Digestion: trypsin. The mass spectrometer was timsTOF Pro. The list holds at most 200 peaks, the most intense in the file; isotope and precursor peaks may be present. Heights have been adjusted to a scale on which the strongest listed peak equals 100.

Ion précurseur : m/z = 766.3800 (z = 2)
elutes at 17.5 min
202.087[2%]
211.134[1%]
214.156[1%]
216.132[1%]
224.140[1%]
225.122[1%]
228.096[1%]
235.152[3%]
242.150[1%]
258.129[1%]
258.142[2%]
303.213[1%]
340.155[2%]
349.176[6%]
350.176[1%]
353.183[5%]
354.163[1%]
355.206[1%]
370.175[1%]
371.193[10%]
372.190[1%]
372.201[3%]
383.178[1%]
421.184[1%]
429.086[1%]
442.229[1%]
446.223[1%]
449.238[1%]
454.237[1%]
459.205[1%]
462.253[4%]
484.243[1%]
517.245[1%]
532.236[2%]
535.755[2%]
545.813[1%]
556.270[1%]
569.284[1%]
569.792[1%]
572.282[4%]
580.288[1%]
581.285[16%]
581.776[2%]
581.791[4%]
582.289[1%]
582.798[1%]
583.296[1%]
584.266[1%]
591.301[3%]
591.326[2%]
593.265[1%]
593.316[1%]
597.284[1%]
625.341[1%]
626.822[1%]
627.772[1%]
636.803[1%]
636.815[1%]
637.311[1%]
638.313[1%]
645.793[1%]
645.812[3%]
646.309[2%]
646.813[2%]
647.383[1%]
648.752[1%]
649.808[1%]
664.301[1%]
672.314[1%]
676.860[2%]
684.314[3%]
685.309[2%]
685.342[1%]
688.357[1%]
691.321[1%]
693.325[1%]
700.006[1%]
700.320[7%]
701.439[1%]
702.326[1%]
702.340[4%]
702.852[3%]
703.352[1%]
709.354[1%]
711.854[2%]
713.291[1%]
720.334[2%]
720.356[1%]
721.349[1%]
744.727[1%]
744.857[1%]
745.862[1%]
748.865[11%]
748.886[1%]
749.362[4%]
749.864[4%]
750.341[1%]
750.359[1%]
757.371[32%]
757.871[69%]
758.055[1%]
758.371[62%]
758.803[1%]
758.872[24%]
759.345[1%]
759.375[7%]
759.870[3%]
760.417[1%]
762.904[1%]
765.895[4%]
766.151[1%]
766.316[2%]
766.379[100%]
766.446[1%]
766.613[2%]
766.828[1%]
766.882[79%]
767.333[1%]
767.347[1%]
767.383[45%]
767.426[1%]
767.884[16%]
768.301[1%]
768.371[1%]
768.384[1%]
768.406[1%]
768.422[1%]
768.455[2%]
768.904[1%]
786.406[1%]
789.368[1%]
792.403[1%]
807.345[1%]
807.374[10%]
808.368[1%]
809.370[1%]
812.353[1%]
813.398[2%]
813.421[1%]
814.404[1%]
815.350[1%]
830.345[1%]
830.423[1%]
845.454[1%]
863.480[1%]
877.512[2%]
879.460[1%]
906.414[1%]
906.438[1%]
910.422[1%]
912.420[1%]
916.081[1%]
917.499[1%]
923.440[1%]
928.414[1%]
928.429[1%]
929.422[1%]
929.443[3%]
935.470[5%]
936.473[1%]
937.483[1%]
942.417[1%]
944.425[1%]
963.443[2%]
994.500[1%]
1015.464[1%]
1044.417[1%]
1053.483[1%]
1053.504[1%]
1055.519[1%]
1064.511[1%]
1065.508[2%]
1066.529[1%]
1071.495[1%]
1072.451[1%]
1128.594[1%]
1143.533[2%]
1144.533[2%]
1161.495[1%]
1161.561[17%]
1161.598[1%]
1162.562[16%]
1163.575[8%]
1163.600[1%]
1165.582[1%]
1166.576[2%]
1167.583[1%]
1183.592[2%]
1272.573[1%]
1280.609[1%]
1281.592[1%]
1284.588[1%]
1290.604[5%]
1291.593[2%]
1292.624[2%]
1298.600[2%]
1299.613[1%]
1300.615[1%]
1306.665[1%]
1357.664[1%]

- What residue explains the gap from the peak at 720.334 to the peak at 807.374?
  With a residue mass of 87.032, serine (S) matches the gap of 87.040.

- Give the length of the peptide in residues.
  13 residues long.

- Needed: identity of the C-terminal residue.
  Residue: lysine (K).

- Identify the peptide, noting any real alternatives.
  QLEPEKSEEIDSK
ID confidence: 0.99

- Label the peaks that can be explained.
  y3 349.176 | y4 462.253 | y5 591.301 | y6 720.334 | y7 807.374 | y8 935.470 | y9 1064.511 | y10 1161.561 | y10++ 581.285 | y11 1290.604 | y11++ 645.812 | y12++ 702.340 | b2 242.150 | b3 371.193 | b5 597.284 | b9++ 535.755 | b10 1183.592 | b11 1298.600 | b11++ 649.808 | b12++ 693.325 | y2-H2O 216.132 | y6-H2O 702.326 | y7-H2O 789.368 | y10-NH3 1144.533 | y10-H2O++ 572.282 | y11-H2O++ 636.803 | b2-H2O 224.140 | b2-NH3 225.122 | b3-H2O 353.183 | b3-NH3 354.163 | b8-H2O 923.440 | b9-NH3 1053.483 | b10-H2O 1165.582 | b10-H2O++ 583.296 | b11-H2O 1280.609 | b11-NH3 1281.592 | b12-H2O++ 684.314 | a2 214.156 | parent-H2O++ 757.371 | parent-NH3++ 757.871 | parent++ 766.379 | PEKS internal 442.229 | SEEI internal 459.205 | EPEK internal 484.243 | y3 M+1 350.176 | y10++ M+1 581.791 | y10++ M+2 582.289 | y11++ M+1 646.309 | y11++ M+2 646.813 | parent-NH3++ M+1 758.371 | parent-NH3++ M+2 758.872 | parent-NH3++ M+3 759.375 | y8 M+1 936.473 | y10 M+1 1162.562 | b11 M+1 1299.613 | b11 M+2 1300.615

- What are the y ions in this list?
  y3, y4, y5, y6, y7, y8, y9, y10, y11 and y12.